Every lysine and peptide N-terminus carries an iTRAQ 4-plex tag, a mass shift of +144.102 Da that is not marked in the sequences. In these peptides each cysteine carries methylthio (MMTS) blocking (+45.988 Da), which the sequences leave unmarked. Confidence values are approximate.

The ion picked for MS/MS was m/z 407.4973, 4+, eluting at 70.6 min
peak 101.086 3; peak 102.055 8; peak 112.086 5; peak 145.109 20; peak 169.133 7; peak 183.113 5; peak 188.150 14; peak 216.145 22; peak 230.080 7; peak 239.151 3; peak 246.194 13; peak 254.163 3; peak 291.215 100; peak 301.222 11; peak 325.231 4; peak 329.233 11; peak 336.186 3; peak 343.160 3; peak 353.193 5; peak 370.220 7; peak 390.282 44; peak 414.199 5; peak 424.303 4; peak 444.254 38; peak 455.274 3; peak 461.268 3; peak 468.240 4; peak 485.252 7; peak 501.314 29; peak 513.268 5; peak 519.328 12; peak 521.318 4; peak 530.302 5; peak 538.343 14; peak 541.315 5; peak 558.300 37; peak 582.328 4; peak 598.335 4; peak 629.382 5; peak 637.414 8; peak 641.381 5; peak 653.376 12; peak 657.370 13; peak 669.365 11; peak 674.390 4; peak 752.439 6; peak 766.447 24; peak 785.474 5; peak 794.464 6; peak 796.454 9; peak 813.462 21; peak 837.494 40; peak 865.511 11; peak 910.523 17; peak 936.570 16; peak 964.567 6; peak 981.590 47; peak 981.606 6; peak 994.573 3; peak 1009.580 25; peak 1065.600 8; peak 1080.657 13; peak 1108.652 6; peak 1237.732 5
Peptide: AIDNVRPVVEVK
Estimated confidence: secure
Calculated monoisotopic mass: 1625.9708 Da; Error: -6.6 ppm; Cleavages seen: 11 of 11; Measured neutral mass: 1625.960 Da; Stretches of unproven order: none
Peak assignments: 291.215 y1, 390.282 y2, 519.328 y3, 216.145 b1, 329.233 b2, 444.254 b3, 558.300 b4, 657.370 b5, 813.462 b6, 910.523 b7, 1009.580 b8, 1108.652 b9, 501.314 y3-H2O, 796.454 b6-NH3, 188.150 a1, 530.302 a4, 785.474 a6, 981.590 a8, 1080.657 a9, 254.163 int. RP, 343.160 int. IDN, 370.220 int. NVR, 102.055 imm. E, 112.086 imm. R-NH3, 145.109 cleaved tag

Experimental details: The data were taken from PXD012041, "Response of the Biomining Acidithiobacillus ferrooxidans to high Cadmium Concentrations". In terms of species, the sample is from Acidithiobacillus ferrooxidans ATCC 53993. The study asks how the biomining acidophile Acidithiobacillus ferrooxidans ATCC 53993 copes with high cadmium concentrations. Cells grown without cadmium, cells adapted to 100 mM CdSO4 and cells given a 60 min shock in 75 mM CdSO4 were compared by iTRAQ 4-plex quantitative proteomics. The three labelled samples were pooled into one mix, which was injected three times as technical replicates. Conditions of this sample: strain: ATCC 53993; material: cells; itraq mix: control (114), adapted to 100 mM CdSO4 (115), 60 min shock in 75 mM CdSO4 (116). Proteins were proteolysed with trypsin. The instrument used was TripleTOF 5600.